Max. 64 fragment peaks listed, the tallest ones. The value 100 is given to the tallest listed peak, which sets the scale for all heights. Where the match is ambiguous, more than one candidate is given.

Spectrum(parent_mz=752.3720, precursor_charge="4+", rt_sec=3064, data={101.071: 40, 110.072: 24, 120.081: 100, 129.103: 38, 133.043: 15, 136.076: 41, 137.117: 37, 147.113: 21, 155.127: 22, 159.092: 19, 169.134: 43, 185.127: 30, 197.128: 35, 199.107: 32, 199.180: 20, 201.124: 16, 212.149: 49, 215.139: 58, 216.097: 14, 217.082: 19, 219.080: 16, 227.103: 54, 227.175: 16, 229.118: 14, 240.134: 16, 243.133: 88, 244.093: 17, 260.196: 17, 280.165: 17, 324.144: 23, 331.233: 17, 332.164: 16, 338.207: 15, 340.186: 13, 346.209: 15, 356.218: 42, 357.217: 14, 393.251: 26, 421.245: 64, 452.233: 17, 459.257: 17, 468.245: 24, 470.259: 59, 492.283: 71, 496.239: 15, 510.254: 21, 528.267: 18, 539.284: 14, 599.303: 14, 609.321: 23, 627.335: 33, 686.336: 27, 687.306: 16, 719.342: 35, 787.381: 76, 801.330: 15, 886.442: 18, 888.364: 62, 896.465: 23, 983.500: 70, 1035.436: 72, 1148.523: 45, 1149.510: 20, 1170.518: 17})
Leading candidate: TPETVVPTAPELQASASTDQPVTSEPTSR[Label:13C(6)15N(4)]
Estimated probability: 90%
Mods: a heavy SILAC label on R29
Formula: C120[13C]6H206N30[15N]4O50
Calculated monoisotopic mass: 3005.4705 Da
Error: -3.8 ppm
Matched intensity: 28%
Cleavages seen: 11 of 28
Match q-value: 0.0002
Protein match: Mediator of DNA damage checkpoint protein 1 (MDC1, Q14676)
Location: 1485-1513
Taxon: Homo sapiens
Measured neutral mass: 3005.459 Da
Stretches of unproven order: T1-P2, E3-V5, P7-A9, P10-Q20, P26-S28
Annotated peaks: 101.071: Q immonium, 185.127: y1, 199.107: b2, 340.186: int PEL, 468.245: int PELQ, 470.259: y4, 496.239: int PTAPE, 510.254: b5-H2O, 528.267: b5, 539.284: int PELQA, 599.303: y5, 609.321: b6-H2O, 627.335: b6, 686.336: y6, 787.381: y7, 886.442: y8, 896.465: b9, 983.500: y9

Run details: Organism(s): Homo sapiens. Conditions of this sample: strain: HEK293T; material: nuclear extract pull-down; extract: mononucleosome pull-down, in-gel digest; bait: H2AK119ub1 mononucleosome and unmodified H2A mononucleosome mixed. Proteolysis: trypsin. The spectra come from Q Exactive, and fragmentation was by HCD.